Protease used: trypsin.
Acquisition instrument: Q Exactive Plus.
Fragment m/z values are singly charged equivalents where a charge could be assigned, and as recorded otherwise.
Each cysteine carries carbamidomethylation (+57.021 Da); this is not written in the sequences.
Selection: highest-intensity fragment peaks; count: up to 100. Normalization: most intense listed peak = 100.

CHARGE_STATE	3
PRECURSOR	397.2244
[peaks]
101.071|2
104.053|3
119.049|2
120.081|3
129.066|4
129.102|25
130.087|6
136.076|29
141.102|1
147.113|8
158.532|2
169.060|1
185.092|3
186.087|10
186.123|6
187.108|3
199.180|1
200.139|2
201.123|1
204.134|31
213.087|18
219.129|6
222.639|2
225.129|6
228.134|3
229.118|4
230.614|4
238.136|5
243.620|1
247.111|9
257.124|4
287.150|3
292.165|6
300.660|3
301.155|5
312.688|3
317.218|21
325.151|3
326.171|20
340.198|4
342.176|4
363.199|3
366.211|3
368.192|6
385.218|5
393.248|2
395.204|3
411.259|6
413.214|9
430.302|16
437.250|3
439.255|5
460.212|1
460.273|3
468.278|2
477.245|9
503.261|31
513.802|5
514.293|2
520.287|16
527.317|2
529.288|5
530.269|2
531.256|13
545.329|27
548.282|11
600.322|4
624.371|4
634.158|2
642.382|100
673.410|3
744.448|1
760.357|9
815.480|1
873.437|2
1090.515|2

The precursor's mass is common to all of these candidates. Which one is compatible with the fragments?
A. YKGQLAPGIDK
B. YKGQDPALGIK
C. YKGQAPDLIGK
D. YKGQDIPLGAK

Choice C, YKGQAPDLIGK. Matched b and y ions stand at 5 for A, 8 for B, 11 for C and 4 for D.

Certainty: 99%
Assignments:
| m/z | ion |
|---|---|
| 642.382 | y6 |
| 204.134 | y2 |
| 136.076 | imm. Y |
| 545.329 | y5 |
| 129.102 | y1-H2O |
| 317.218 | y3 |
| 326.171 | internal PDL |
| 213.087 | internal PD |
| 520.287 | a5 |
| 430.302 | y4 |
| 531.256 | b5-NH3 |
| 548.282 | b5 |
| 186.087 | internal GQ |
| 477.245 | b4 |
| 760.357 | b7 |
| 147.113 | y1 |
| 292.165 | b2 |
| 186.123 | y2-H2O |
| 130.087 | y1-NH3 |
| 513.802 | y10^2+ |
| 385.218 | internal KGQA |
| 439.255 | internal PDLI |
| 257.124 | internal GQA |
| 230.614 | b4-NH3^2+ |
| 229.118 | internal DL |
| 624.371 | y6-H2O |
| 185.092 | internal PD-CO |
| 312.688 | y6-H2O^2+ |
| 187.108 | y2-NH3 |
| 527.317 | y5-H2O |
| 530.269 | b5-H2O |
| 101.071 | imm. Q |
| 201.123 | internal DL-CO |